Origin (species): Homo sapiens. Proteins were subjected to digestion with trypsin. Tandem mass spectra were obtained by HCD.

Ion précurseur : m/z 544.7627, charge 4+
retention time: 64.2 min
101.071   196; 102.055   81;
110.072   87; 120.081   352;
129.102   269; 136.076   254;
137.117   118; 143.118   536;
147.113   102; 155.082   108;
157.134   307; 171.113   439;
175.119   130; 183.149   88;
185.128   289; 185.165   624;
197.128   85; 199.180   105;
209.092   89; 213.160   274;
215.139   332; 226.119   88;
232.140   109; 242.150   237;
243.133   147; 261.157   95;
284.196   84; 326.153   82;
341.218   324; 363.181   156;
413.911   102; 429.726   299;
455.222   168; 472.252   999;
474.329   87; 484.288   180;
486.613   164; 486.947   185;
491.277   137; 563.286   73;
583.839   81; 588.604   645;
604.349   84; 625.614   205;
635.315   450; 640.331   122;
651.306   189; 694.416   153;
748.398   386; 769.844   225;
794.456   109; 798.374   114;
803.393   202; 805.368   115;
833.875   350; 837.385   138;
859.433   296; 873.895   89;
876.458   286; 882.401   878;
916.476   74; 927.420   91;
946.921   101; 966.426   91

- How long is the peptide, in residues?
  Residues: 19.

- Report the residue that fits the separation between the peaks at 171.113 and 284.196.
  The two peaks differ by 113.083; this matches leucine or isoleucine (L/I), residue mass 113.084.

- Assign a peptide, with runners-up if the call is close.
  - VAIEPGAPRENDEFC[+57.0215]KMGR, 99%

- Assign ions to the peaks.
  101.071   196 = unassigned; 102.055   81 = Imm-E;
110.072   87 = unassigned; 120.081   352 = Imm-F;
129.102   269 = unassigned; 136.076   254 = unassigned;
137.117   118 = unassigned; 143.118   536 = a2;
147.113   102 = unassigned; 155.082   108 = unassigned;
157.134   307 = unassigned; 171.113   439 = b2;
175.119   130 = y1; 183.149   88 = unassigned;
185.128   289 = unassigned; 185.165   624 = unassigned;
197.128   85 = unassigned; 199.180   105 = unassigned;
209.092   89 = unassigned; 213.160   274 = unassigned;
215.139   332 = unassigned; 226.119   88 = internal PGA;
232.140   109 = y2; 242.150   237 = unassigned;
243.133   147 = unassigned; 261.157   95 = unassigned;
284.196   84 = b3; 326.153   82 = y5 2+;
341.218   324 = unassigned; 363.181   156 = y3;
413.911   102 = unassigned; 429.726   299 = unassigned;
455.222   168 = unassigned; 472.252   999 = unassigned;
474.329   87 = unassigned; 484.288   180 = unassigned;
486.613   164 = unassigned; 486.947   185 = unassigned;
491.277   137 = y4; 563.286   73 = unassigned;
583.839   81 = unassigned; 588.604   645 = y15 3+;
604.349   84 = unassigned; 625.614   205 = unassigned;
635.315   450 = unassigned; 640.331   122 = unassigned;
651.306   189 = y5; 694.416   153 = unassigned;
748.398   386 = unassigned; 769.844   225 = y12 2+;
794.456   109 = unassigned; 798.374   114 = y6;
803.393   202 = unassigned; 805.368   115 = y13 2+;
833.875   350 = y14 2+; 837.385   138 = unassigned;
859.433   296 = unassigned; 873.895   89 = y15-NH3 2+;
876.458   286 = unassigned; 882.401   878 = y15 2+;
916.476   74 = unassigned; 927.420   91 = y7;
946.921   101 = y16 2+; 966.426   91 = unassigned